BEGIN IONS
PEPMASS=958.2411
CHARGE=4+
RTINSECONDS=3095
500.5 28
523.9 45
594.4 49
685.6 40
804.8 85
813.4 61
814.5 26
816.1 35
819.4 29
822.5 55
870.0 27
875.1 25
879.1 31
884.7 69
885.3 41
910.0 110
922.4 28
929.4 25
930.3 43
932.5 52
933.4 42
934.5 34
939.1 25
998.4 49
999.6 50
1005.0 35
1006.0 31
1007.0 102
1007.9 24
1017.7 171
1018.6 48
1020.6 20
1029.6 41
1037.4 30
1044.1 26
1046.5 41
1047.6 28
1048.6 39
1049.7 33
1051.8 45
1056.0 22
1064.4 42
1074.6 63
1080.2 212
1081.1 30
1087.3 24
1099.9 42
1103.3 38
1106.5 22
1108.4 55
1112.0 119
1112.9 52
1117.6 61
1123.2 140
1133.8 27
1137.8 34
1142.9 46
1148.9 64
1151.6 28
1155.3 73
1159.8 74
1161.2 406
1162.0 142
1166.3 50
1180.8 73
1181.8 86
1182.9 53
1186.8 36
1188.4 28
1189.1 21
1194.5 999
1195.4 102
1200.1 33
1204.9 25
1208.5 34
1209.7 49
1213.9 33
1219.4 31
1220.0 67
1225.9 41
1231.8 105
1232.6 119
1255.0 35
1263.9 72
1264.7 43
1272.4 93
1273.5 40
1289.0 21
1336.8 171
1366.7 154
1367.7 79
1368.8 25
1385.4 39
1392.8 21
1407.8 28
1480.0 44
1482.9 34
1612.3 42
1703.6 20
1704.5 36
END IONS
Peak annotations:
mz,ion
500.5,y4
685.6,y6 +NA
1017.7,y9 +GFQ
1180.8,y10 +Y
1366.7,y12 +GE
1480.0,y13 +L
804.8,y14++ +K
1272.4,y21++
1392.8,y23++ +IK
1161.2,y29+++
1231.8,y31+++ +LV
594.4,b5
819.4,b7 +PQ
1046.5,b9 +NL
1159.8,b10 +I
910.0,b15++
1112.0,b18++ +QFE
1232.6,b20++ +KL
1007.0,y17++ or b25+++
1018.6,y9 13C
1367.7,y12 13C
ID: HLVDEPQNLIKQNC[+71.0371]DQFEKLGEYGFQNALIVR, favoured, 70% / other, outside chance, 30%

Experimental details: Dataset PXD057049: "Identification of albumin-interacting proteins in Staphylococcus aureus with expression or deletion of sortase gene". The material is from Staphylococcus aureus. Sample conditions: genotype: srtA deletion; treatment: albumin bait; extract: albumin pull-down. The protease here was trypsin. Peptides were fragmented with CID and the spectra were recorded on LTQ Orbitrap Elite. Fragments were measured at unit resolution, so match them within 0.5 m/z.